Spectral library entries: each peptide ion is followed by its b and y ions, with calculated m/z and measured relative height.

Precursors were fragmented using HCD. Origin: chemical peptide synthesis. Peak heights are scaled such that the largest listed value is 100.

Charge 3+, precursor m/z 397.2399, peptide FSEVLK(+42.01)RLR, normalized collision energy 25
175.119	1.0 (y1)
235.108	3.0 (b2)
364.250	3.0 (y5 2+)
413.785	10.0 (y6 2+)
478.306	44.0 (y7 2+)
521.822	100.0 (y8 2+)

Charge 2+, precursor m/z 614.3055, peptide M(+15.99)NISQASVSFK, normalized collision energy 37
147.113	51.0 (y1)
262.086	100.0 (b2)
294.181	36.0 (y2)
375.170	44.0 (b3)
381.213	56.0 (y3)
480.282	18.0 (y4)
567.314	33.0 (y5)
638.351	46.0 (y6)
766.409	14.0 (y7)
853.441	93.0 (y8)
966.525	15.0 (y9)
1080.568	6.0 (y10)

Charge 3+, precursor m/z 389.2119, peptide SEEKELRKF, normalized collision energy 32
166.086	20.0 (y1)
217.082	31.0 (b2)
282.187	17.0 (y4 2+)
294.181	12.0 (y2)
346.124	3.0 (b3)
346.708	3.0 (y5 2+)
410.756	31.0 (y6 2+)
436.727	4.0 (b7 2+)
450.282	28.0 (y3)
475.277	20.0 (y7 2+)
500.775	5.0 (b8 2+)
539.798	9.0 (y8 2+)
563.366	61.0 (y4)
603.262	5.0 (b5)
692.409	100.0 (y5)
820.504	15.0 (y6)

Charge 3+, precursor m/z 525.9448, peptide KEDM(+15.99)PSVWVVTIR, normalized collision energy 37
175.119	27.0 (y1)
187.090	11.0 (b3 2+)
244.663	2.0 (y4 2+)
260.607	2.0 (b4 2+)
288.203	8.0 (y2)
352.650	5.0 (b6 2+)
373.172	6.0 (b3)
389.251	42.0 (y3)
488.319	100.0 (y4)
495.223	2.0 (b8 2+)
520.207	19.0 (b4)
587.388	75.0 (y5)
704.292	6.0 (b6)
773.467	53.0 (y6)
803.360	23.0 (b7)
872.535	9.0 (y7)
989.440	7.0 (b8)

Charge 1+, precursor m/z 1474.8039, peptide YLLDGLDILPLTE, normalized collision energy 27
249.108	8.0 (y2)
277.155	12.0 (b2)
390.239	19.0 (b3)
459.245	46.0 (y4)
505.266	22.0 (b4)
562.287	16.0 (b5)
572.329	25.0 (y5)
675.371	22.0 (b6)
790.398	81.0 (b7)
903.482	100.0 (b8)
1016.566	40.0 (b9)
1113.619	5.0 (b10)
1226.703	6.0 (b11)

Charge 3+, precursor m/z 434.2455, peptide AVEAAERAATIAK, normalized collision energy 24
147.113	3.0 (y1)
171.113	10.0 (b2)
218.150	3.0 (y2)
300.155	1.0 (b3)
430.253	1.0 (y8 2+)
465.772	4.0 (y9 2+)
501.291	19.0 (y10 2+)
565.812	100.0 (y11 2+)
615.346	7.0 (y12 2+)

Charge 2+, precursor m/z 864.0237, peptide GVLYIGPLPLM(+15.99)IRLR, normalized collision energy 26
157.097	10.5 (b2)
175.119	96.8 (y1)
270.181	100.0 (b3)
288.203	12.6 (y2)
433.245	84.2 (b4)
444.304	7.4 (y3)
546.329	29.5 (b5)
562.852	29.5 (y9 2+)
591.363	54.7 (y10 2+)
603.350	26.3 (b6)
647.905	40.0 (y11 2+)
729.437	29.5 (y12 2+)
785.979	14.7 (y13 2+)
813.487	11.6 (b8)
914.560	20.0 (y7)
1124.697	30.5 (y9)
1181.719	47.4 (y10)
1294.803	17.9 (y11)
1439.844	9.5 (b13)
1552.928	24.2 (b14)

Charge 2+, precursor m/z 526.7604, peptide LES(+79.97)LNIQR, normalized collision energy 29
175.119	36.0 (y1)
243.134	67.0 (b2)
265.656	3.0 (y4 2+)
303.178	47.0 (y2)
410.132	15.0 (b3)
416.262	40.0 (y3)
470.218	7.0 (y7 2+)
530.305	100.0 (y4)
637.259	4.0 (b5)
643.389	46.0 (y5)
810.387	89.0 (y6)
939.430	13.0 (y7)

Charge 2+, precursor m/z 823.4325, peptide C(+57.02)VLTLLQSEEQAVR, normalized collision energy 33
175.119	23.0 (y1)
260.106	96.0 (b2)
274.187	6.0 (y2)
345.224	7.0 (y3)
373.190	37.0 (b3)
473.283	15.0 (y4)
474.238	21.0 (b4)
587.322	9.0 (b5)
602.326	17.0 (y5)
700.406	4.0 (b6)
731.368	17.0 (y6)
818.400	62.0 (y7)
915.497	3.0 (b8)
946.459	78.0 (y8)
1044.539	2.0 (b9)
1059.543	100.0 (y9)
1172.627	46.0 (y10)
1273.675	64.0 (y11)
1386.759	42.0 (y12)

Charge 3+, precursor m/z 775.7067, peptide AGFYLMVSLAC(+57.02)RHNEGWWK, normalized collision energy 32
129.066	2.0 (b2)
147.113	14.0 (y1)
276.134	35.0 (b3)
333.192	22.0 (y2)
439.198	10.0 (b4)
519.271	5.0 (y3)
552.282	3.0 (b5)
576.293	13.0 (y4)
636.788	4.0 (y9 2+)
672.307	9.0 (y10 2+)
683.322	4.0 (b6)
705.336	4.0 (y5)
728.849	14.0 (y11 2+)
772.365	42.0 (y12 2+)
819.378	9.0 (y6)
821.899	49.0 (y13 2+)
887.419	100.0 (y14 2+)
943.961	71.0 (y15 2+)
956.437	4.0 (y7)
1025.493	40.0 (y16 2+)
1272.569	3.0 (y9)
1343.606	4.0 (y10)

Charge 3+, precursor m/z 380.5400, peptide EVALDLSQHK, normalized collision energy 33
147.113	16.0 (y1)
229.118	39.0 (b2)
250.135	4.0 (y4 2+)
284.172	60.0 (y2)
300.155	37.0 (b3)
306.677	17.0 (y5 2+)
364.190	25.0 (y6 2+)
412.230	10.0 (y3)
413.239	3.0 (b4)
420.732	23.0 (y7 2+)
456.251	9.0 (y8 2+)
499.262	82.0 (y4)
612.346	45.0 (y5)
727.373	100.0 (y6)
728.383	34.0 (b7)
840.457	6.0 (y7)
911.495	1.0 (y8)

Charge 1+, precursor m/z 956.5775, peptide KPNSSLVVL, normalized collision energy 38
226.155	51.0 (b2)
340.198	32.0 (b3)
427.230	32.0 (b4)
514.262	39.0 (b5)
627.346	100.0 (b6)
726.414	82.0 (b7)
825.483	30.0 (b8)